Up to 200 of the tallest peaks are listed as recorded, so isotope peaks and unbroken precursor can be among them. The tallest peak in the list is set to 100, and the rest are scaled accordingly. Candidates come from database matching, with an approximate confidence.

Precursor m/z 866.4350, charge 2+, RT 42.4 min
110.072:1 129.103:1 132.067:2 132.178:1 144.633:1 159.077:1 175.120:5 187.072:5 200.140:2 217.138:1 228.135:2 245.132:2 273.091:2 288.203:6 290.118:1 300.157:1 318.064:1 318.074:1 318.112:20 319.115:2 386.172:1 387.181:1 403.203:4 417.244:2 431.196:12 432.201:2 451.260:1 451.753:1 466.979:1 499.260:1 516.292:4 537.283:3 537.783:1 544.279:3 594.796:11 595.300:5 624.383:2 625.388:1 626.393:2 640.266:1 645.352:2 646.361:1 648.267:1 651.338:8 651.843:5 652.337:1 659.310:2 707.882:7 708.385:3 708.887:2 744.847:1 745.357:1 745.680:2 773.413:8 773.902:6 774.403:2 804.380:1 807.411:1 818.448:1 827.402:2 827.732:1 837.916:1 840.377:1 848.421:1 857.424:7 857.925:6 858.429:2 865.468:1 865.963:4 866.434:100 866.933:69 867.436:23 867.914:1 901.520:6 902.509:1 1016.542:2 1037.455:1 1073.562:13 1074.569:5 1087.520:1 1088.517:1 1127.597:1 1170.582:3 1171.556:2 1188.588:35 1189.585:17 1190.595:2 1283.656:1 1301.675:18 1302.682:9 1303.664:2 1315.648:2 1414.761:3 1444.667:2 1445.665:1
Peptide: GEMLLN[Deamidated]GDKQEVEIR
Confidence: 0.99
Alternatives: n/a
Modifications: deamidation on N6
Molecular formula: C72H122N20O27S
Precursor mass error: +2.6 ppm
Matched intensity: 88%
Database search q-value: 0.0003
Species: Mus musculus
Precursor neutral mass: 1730.855 Da
Residues the ladder does not order: E11-V12
Identified fragments: precursor²⁺ 866.434, precursor²⁺ isotope 866.933, y10 1188.588, precursor²⁺ 2nd isotope 867.436, b3 318.112, y11 1301.675, y10 isotope 1189.585, y9 1073.562, b4 431.196, y10²⁺ 594.796, y11 isotope 1302.682, y11²⁺ 651.338, y6 773.413, y12²⁺ 707.882, precursor-H2O²⁺ 857.424, y2 288.203, precursor-H2O²⁺ isotope 857.925, y7 901.520, y11²⁺ isotope 651.843, y9 isotope 1074.569, b2 187.072, y10²⁺ isotope 595.300, y1 175.120, a4 403.203, y9²⁺ 537.283, b5 544.279, y12²⁺ isotope 708.385, y10-H2O 1170.582, y12 1414.761, b13 1444.667, precursor-H2O²⁺ 2nd isotope 858.429, b4 isotope 432.201, y10-NH3 1171.556, y8 1016.542, y5 645.352, y10 2nd isotope 1190.595, b3 isotope 319.115, b6 659.310, y12²⁺ 2nd isotope 708.887, int. ML 245.132, y3 417.244, y11-H2O 1283.656, b13 isotope 1445.665, y14²⁺ 837.916, y9²⁺ isotope 537.783, b10 1087.520, y5 isotope 646.361, b10 isotope 1088.517, int. ML-CO 217.138, a2 159.077, a3 290.118, y7²⁺ 451.260

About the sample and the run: Origin (species): Mus musculus. Conditions of this sample: material: primary myoblasts; genotype: floxed control (Tnf flox); time: 2 days differentiation; extract: cytoplasmic protein fraction. Peptides were produced with trypsin as the protease. The instrument was Orbitrap Exploris 480, and the fragmentation method was HCD.